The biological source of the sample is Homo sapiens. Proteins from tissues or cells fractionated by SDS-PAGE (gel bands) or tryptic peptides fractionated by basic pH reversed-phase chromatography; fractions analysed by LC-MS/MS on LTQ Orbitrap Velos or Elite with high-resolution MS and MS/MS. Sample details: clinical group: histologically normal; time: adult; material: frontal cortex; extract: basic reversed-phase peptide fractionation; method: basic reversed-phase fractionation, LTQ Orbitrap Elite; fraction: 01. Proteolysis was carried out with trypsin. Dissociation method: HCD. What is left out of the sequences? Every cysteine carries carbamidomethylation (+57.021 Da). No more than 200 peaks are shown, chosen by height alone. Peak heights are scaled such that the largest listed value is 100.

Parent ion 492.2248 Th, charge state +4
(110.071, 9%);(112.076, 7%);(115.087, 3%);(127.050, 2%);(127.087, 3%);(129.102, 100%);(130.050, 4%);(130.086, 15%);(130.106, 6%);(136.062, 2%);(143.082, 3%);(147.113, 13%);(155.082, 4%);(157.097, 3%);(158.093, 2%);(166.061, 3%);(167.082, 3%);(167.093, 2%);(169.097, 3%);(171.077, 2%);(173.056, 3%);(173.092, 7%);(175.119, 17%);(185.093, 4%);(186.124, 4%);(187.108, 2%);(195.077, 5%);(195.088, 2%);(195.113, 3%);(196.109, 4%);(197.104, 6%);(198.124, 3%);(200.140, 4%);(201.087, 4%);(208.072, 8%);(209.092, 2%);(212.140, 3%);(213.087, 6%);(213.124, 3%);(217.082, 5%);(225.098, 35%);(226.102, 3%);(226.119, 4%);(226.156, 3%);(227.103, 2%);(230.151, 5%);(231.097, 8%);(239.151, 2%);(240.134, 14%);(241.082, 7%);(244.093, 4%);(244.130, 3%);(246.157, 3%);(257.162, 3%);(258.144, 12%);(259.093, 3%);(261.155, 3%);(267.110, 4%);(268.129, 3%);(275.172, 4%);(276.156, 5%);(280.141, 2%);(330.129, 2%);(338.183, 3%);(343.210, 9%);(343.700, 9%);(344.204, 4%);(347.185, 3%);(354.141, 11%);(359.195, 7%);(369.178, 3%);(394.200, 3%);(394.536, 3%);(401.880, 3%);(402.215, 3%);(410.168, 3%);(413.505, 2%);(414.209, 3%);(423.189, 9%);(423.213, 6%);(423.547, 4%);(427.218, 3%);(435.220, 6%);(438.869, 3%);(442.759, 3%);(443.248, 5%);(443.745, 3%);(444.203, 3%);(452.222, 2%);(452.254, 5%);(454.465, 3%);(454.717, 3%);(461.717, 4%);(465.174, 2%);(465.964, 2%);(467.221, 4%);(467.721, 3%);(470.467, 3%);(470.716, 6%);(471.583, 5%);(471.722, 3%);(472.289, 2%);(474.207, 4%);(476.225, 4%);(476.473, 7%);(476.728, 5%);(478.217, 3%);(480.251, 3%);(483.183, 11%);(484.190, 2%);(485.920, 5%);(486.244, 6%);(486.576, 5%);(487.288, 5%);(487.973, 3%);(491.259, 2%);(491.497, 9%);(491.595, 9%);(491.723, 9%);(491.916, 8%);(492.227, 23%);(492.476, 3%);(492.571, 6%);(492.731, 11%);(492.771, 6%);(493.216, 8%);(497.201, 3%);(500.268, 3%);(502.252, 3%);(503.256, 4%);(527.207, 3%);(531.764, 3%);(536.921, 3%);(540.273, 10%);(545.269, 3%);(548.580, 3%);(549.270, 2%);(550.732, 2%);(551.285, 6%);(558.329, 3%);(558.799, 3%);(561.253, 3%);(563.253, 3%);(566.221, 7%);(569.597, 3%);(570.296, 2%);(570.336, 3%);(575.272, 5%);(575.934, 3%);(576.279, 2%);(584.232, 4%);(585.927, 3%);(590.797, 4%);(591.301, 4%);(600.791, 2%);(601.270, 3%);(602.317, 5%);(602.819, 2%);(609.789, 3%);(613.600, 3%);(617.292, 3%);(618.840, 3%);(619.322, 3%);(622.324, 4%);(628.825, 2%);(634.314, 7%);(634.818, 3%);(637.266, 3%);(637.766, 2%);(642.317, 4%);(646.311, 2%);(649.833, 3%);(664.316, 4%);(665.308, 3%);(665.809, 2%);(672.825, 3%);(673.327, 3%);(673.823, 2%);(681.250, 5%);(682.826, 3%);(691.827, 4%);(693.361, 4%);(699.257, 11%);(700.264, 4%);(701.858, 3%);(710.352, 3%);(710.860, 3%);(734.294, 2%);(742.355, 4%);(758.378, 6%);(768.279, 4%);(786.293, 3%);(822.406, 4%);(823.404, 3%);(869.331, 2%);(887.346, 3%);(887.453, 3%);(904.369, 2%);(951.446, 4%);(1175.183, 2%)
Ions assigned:
147.113 → y1 +K
276.156 → y2 +E
423.189 → y3 +M[Oxidation]
551.285 → y4 +K
622.324 → y5 +A
693.361 → y6 +A
347.185 → y6++
822.406 → y7 +E
951.446 → y8 +E
476.225 → y8++
540.273 → y9++ +K
590.797 → y10++ +T
394.200 → y10+++
634.314 → y11++ +S
423.213 → y11+++
691.827 → y12++ +D
742.355 → y13++ +T
470.467 → y16++++ +HEE
225.098 → b2 +SH
354.141 → b3 +E
483.183 → b4 +E
584.232 → b5 +T
699.257 → b6 +D
786.293 → b7 +S
887.346 → b8 +T
637.266 → b11++ +KEE
129.102 → y1-H2O
130.086 → y1-NH3
258.144 → y2-H2O
359.195 → y3-CH4SO
487.288 → y4-CH4SO
558.329 → y5-CH4SO
338.183 → y6-H2O++
887.453 → y8-CH4SO
467.221 → y8-H2O++
531.764 → y9-NH3++
558.799 → y10-CH4SO++
602.317 → y11-CH4SO++
682.826 → y12-H2O++
710.352 → y13-CH4SO++
465.174 → b4-H2O
566.221 → b5-H2O
681.250 → b6-H2O
768.279 → b7-H2O
869.331 → b8-H2O
197.104 → a2
487.973 → precursor-NH3++++
492.227 → precursor++++
330.129 → internal EEA
497.201 → internal HEET
110.071 → H immonium
130.106 → y1-H2O isotope
226.102 → b2 isotope
394.536 → y10+++ isotope
423.547 → y11+++ isotope
467.721 → y8-H2O++ isotope
484.190 → b4 isotope
492.476 → precursor++++ isotope
591.301 → y10++ isotope
602.819 → y11-CH4SO++ isotope
634.818 → y11++ isotope
637.766 → b11++ isotope
700.264 → b6 isotope
710.860 → y13-CH4SO++ isotope
823.404 → y7 isotope
What it could be:
* SHEETDSTKEEAAKM[Oxidation]EK | almost certain, 99%
PTMs: oxidation on M15
Mass error: +3.4 ppm
Share of listed intensity explained: 46%
Bonds covered: 16 of 16
Source protein: Secretogranin-3 (SCG3, Q8WXD2)
Protein positions: 362-378
Protein's organism: Homo sapiens
Precursor neutral mass: 1964.870 Da
Stretches of unproven order: none